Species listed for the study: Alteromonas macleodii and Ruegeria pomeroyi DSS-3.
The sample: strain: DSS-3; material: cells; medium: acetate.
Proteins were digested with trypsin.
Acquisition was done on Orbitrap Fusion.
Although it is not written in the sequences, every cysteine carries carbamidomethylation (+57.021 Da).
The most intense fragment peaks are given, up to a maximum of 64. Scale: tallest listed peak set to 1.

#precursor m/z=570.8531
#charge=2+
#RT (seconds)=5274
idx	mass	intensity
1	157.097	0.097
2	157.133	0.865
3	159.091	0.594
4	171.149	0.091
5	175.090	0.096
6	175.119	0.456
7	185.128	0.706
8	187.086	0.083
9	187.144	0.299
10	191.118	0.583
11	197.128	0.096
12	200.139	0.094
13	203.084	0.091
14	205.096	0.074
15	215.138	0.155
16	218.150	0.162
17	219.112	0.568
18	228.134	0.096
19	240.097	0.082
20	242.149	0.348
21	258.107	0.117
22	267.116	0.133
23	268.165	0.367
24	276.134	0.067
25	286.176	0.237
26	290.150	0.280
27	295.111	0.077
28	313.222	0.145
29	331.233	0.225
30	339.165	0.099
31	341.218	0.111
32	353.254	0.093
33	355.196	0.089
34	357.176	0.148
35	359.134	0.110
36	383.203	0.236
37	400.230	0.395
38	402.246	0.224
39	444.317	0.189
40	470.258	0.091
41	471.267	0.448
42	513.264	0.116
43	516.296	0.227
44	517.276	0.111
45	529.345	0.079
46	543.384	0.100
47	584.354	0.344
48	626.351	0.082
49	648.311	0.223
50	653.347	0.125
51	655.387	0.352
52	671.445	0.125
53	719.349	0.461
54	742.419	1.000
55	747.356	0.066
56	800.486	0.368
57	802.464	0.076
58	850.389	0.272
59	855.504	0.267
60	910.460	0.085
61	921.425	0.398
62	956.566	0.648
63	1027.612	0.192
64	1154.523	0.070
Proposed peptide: LAGVEQVILAK
Match confidence: firm
PTMs: none | Precursor mass error: +0.2 ppm | Explained intensity: 27% | Cleavages seen: 9 of 10 | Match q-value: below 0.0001 | Organism: Ruegeria pomeroyi | Order taken from the database: A10-K11
Peak assignments:
| m/z | ion |
|---|---|
| 157.133 | a2 |
| 185.128 | b2 |
| 200.139 | y2-H2O |
| 218.150 | y2 |
| 228.134 | internal AGV |
| 242.149 | b3 |
| 313.222 | y3-H2O |
| 331.233 | y3 |
| 339.165 | internal VEQ-H2O |
| 341.218 | b4 |
| 357.176 | internal VEQ |
| 444.317 | y4 |
| 470.258 | b5 |
| 543.384 | y5 |
| 671.445 | y6 |
| 800.486 | y7 |
| 1027.612 | y10 |
Probable second peptide in the scan: AFAMAMDNLR, charge 2, m/z 570.27; its peaks: y1 175.119, b2 219.112, b3 290.150, y3 402.246, y4 517.276, y5 648.311, y6 719.349, y7 850.389, y8 921.425